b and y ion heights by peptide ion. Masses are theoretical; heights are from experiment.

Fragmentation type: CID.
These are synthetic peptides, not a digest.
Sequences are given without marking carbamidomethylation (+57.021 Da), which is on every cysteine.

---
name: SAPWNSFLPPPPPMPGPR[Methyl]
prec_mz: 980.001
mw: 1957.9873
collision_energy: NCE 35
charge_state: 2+
masses: [440.262, 528.787, 556.251, 668.355, 759.400, 765.408, 790.352, 862.460, 900.966, 903.436, 936.485, 959.513, 1000.489, 1056.566, 1097.542, 1169.650, 1194.594, 1316.718, 1519.740, 1770.867]
heights: [2, 2, 1, 1, 1, 2, 2, 3, 7, 23, 3, 7, 2, 100, 1, 9, 1, 2, 2, 1]
ann: ["y4", "y10++", "b5", "y6", "y14++", "y7", "b7", "y8", "y16++", "b8", "y17++", "y9", "b9", "y10", "b10", "y11", "b11", "y12", "b14", "b17"]

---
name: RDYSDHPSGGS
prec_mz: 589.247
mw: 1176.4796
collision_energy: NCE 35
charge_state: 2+
masses: [271.122, 272.135, 307.125, 387.662, 404.178, 435.199, 436.188, 479.704, 508.215, 536.726, 541.237, 637.258, 774.317, 906.359]
heights: [1, 2, 3, 8, 50, 2, 2, 18, 12, 30, 8, 24, 100, 2]
ann: ["y6++", "b2", "y4", "b6++", "y5", "b3", "b7++", "b8++", "b9++", "b10++", "y6", "b5", "b6", "y9"]

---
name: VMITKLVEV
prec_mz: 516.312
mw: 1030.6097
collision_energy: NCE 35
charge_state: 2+
masses: [231.116, 247.129, 344.200, 346.197, 401.258, 445.248, 457.773, 459.281, 466.778, 573.343, 587.376, 686.427, 688.424, 785.495, 801.508, 914.538, 932.549]
heights: [31, 8, 8, 3, 6, 5, 21, 2, 3, 3, 8, 5, 29, 35, 100, 20, 3]
ann: ["b2", "y2", "b3", "y3", "y7++", "b4", "b8++", "y4", "y8++", "b5", "y5", "b6", "y6", "b7", "y7", "b8", "y8"]